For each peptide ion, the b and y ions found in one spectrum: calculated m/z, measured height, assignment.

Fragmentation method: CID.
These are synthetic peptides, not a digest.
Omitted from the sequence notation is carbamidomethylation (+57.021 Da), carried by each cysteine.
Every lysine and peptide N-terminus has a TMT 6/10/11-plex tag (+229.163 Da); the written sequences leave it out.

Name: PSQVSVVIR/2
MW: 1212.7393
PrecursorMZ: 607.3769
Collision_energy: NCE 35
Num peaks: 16
175.119 130 y1
288.203 50 y2
327.223 10 b1
387.271 70 y3
414.255 170 b2
486.340 70 y4
542.314 310 b3
573.372 230 y5
641.382 260 b4
672.440 220 y6
728.414 290 b5
800.499 220 y7
827.482 699 b6
887.531 200 y8
926.551 999 b7
1039.635 609 b8

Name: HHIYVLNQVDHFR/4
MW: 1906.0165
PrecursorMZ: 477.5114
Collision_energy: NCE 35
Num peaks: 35
175.119 20 y1
230.127 90 y3(2+)
252.648 170 b2(2+)
287.640 40 y4(2+)
309.190 260 b3(2+)
322.187 50 y2
337.174 30 y5(2+)
367.229 230 b1
369.548 80 b7(3+)
376.537 90 y9(3+)
390.721 70 b4(2+)
401.204 20 y6(2+)
412.235 50 b8(3+)
430.891 20 y10(3+)
440.256 170 b5(2+)
445.257 30 b9(3+)
458.225 70 y7(2+)
459.246 130 y3
468.586 190 y11(3+)
496.798 160 b6(2+)
504.288 470 b2
514.767 270 y8(2+)
529.286 70 b11(3+)
553.819 230 b7(2+)
564.301 320 y9(2+)
574.273 320 y4
617.372 220 b3
645.833 999 y10(2+)
667.383 30 b9(2+)
673.342 90 y5
702.375 110 y11(2+)
724.896 50 b10(2+)
801.400 20 y6
915.443 20 y7
1028.527 10 y8

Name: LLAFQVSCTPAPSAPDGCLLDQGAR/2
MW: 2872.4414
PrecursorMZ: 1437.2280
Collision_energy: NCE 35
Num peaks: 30
431.236 140 y4
456.338 80 b2
527.375 170 b3
546.263 20 y5
659.347 40 y6
674.444 160 b4
772.431 20 y7
802.502 420 b5
901.571 420 b6
932.462 20 y8
943.430 10 y18(2+)
988.603 250 b7
989.483 999 y9
1104.510 40 y10
1148.634 180 b8
1201.563 460 y11
1249.681 470 b9
1272.600 130 y12
1346.734 40 b10
1359.632 40 y13
1417.771 280 b11
1456.685 490 y14
1527.722 70 y15
1601.856 70 b13
1624.775 689 y16
1672.893 160 b14
1725.823 130 y17
1884.973 280 b16
1885.853 220 y18
1972.885 290 y19

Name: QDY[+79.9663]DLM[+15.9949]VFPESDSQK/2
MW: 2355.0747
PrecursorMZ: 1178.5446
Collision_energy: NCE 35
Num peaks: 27
358.229 20 b1
376.276 100 y1
473.256 130 b2
504.334 30 y2
591.366 360 y3
706.393 90 y4
716.285 40 b3
793.425 160 y5
831.312 410 b4
922.468 30 y6
942.420 30 y13(2+)
944.396 170 b5
1019.521 999 y7
1091.432 190 b6
1166.589 200 y8
1190.500 150 b7
1265.657 140 y9
1337.569 539 b8
1412.693 60 y10
1434.621 30 b9
1525.777 170 y11
1563.664 70 b10
1640.804 30 y12
1765.723 170 b12
1883.834 40 y13
1980.814 30 b14
1998.860 30 y14

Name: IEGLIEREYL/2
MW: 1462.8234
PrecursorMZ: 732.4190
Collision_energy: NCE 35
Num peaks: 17
295.165 73 y2
343.254 366 b1
472.297 682 b2
520.819 707 b7(2+)
529.318 292 b3
580.309 658 y4
585.340 560 b8(2+)
642.402 682 b4
666.872 682 b9(2+)
709.352 244 y5
755.486 707 b5
822.436 195 y6
884.529 804 b6
935.520 97 y7
992.541 999 y8
1121.584 731 y9
1169.673 24 b8

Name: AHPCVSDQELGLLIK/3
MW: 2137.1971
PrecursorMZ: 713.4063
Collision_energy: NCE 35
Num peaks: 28
301.207 27 b1
348.178 13 b4(2+)
376.276 426 y1
397.713 27 b5(2+)
438.266 160 b2
441.229 13 b6(2+)
489.360 866 y2
498.742 53 b7(2+)
507.842 53 y7(2+)
562.771 160 b8(2+)
602.444 480 y3
627.293 639 b9(2+)
629.384 27 y9(2+)
672.900 13 y10(2+)
683.835 320 b10(2+)
695.350 40 b4
712.346 53 b11(2+)
715.528 80 y4
768.888 893 b12(2+)
772.549 400 y5
794.418 67 b5
825.430 999 b13(2+)
850.976 107 y13(2+)
881.972 693 b14(2+)
885.633 107 y6
996.477 67 b7
1014.676 27 y7
1253.578 27 b9

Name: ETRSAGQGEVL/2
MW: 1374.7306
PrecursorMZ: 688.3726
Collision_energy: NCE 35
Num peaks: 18
231.170 10 y2
359.213 50 b1
416.230 10 b6(2+)
460.260 10 b2
480.259 30 b7(2+)
508.770 40 b8(2+)
509.270 40 y10(2+)
573.291 999 b9(2+)
616.362 20 b3
622.825 410 b10(2+)
673.352 20 y7
774.431 20 b5
831.452 20 b6
916.485 10 y9
959.511 20 b7
1016.532 10 b8
1017.532 70 y10
1145.575 50 b9

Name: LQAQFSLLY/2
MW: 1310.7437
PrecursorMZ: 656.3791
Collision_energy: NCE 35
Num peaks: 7
295.165 333 y2
495.281 133 y4
642.350 67 y5
670.409 133 b4
817.477 133 b5
904.509 133 b6
1017.593 999 b7

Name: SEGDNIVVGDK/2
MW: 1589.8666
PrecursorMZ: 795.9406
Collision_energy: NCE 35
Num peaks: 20
317.202 60 b1
376.276 969 y1
446.245 190 b2
491.303 50 y2
503.266 40 b3
548.324 569 y3
618.293 999 b4
647.393 410 y4
732.336 220 b5
746.461 390 y5
845.420 390 b6
859.545 110 y6
944.489 569 b7
973.588 739 y7
1043.557 400 b8
1088.615 40 y8
1100.578 60 b9
1145.636 200 y9
1215.605 829 b10
1274.679 50 y10